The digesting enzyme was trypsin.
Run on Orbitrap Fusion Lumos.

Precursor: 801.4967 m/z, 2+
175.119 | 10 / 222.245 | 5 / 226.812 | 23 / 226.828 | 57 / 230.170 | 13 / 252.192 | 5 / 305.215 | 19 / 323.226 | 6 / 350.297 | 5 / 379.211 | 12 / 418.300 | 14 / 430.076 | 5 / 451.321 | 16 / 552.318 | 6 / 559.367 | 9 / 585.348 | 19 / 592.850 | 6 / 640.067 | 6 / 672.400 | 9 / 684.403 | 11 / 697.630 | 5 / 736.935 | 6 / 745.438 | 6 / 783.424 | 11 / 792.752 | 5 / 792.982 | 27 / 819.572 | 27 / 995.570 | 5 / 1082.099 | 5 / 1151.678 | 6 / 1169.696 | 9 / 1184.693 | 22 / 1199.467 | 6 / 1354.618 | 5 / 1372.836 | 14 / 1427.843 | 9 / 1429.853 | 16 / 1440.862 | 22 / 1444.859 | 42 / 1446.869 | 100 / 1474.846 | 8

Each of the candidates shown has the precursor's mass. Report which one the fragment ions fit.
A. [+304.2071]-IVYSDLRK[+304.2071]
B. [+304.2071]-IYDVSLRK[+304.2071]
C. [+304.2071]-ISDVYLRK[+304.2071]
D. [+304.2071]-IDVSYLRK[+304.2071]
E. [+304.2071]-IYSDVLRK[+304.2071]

Candidate E, [+304.2071]-IYSDVLRK[+304.2071].

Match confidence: strong, 85%
Fragment ions:
ion	m/z
y1	451.321
y4	819.572
y7	1184.693
y7²⁺	592.850
b1	418.300
b4	783.424
b6	995.570
b7	1151.678
precursor-NH3²⁺	792.982
tag ion	305.215